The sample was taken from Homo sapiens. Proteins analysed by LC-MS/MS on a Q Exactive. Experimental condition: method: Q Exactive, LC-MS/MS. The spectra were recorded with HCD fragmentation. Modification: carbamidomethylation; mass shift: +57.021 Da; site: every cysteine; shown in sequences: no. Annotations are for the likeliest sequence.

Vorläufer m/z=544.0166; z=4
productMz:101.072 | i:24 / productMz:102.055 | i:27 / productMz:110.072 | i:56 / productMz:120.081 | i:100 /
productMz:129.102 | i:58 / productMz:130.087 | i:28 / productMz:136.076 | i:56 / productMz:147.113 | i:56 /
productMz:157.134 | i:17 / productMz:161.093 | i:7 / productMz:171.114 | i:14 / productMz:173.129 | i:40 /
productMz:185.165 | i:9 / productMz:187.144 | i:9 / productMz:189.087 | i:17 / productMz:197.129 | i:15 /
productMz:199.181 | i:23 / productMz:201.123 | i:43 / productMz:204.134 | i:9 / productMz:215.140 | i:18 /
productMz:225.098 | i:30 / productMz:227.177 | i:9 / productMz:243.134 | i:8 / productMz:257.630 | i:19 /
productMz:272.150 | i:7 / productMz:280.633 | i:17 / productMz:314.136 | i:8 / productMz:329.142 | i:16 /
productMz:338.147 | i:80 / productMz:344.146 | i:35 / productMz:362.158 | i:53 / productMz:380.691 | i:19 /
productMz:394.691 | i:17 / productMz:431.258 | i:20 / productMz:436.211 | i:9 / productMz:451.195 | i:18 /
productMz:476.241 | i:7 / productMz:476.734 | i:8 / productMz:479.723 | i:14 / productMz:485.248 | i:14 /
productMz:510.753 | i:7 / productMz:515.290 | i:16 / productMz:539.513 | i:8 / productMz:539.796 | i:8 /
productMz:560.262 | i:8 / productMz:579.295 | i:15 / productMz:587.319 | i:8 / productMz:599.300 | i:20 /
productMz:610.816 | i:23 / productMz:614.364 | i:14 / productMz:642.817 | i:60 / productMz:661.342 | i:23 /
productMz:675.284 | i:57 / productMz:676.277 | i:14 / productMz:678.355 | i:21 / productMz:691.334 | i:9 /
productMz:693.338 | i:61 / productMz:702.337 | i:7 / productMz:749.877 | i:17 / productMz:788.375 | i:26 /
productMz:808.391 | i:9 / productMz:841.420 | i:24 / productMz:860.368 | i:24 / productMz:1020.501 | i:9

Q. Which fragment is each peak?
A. 147.113 -> y1 +K | 579.295 -> y4 +ERM(+15.99) | 678.355 -> y5 +V | 841.420 -> y6 +Y | 485.248 -> y7(2+) +Q | 599.300 -> y9(2+) +LD | 642.817 -> y10(2+) +S | 693.338 -> y11(2+) +T | 749.877 -> y12(2+) +I | 225.098 -> b2 +SH | 362.158 -> b3 +H | 560.262 -> b5 +PT | 280.633 -> b5(2+) | 675.284 -> b6 +D | 338.147 -> b6(2+) | 788.375 -> b7 +I | 394.691 -> b7(2+) | 129.102 -> y1-H2O | 130.087 -> y1-NH3 | 515.290 -> y4-CH4SO | 614.364 -> y5-CH4SO | 661.342 -> y5-NH3 | 476.241 -> y7-H2O(2+) | 476.734 -> y7-NH3(2+) | 610.816 -> y10-CH4SO(2+) | 344.146 -> b3-H2O | 329.142 -> b6-H2O(2+) | 436.211 -> b8-H2O(2+) | 479.723 -> b9-H2O(2+) | 539.513 -> parent-H2O(4+) | 161.093 -> int. TS-CO | 173.129 -> int. SL-CO | 187.144 -> int. IT-CO | 189.087 -> int. TS | 197.129 -> int. IT-H2O | 201.123 -> int. SL | 215.140 -> int. IT | 314.136 -> int. PTD | 451.195 -> int. HPTD | 101.072 -> imm. Q | 102.055 -> imm. E | 110.072 -> imm. H | 136.076 -> imm. Y

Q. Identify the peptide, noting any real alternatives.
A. SHHPTDITSLDQYVERM(+15.99)K
Confidence: 0.99

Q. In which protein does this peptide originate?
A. Endoplasmin (HSP90B1, P14625), residues 515 to 532.

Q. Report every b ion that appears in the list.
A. b2, b3, b5, b6 and b7.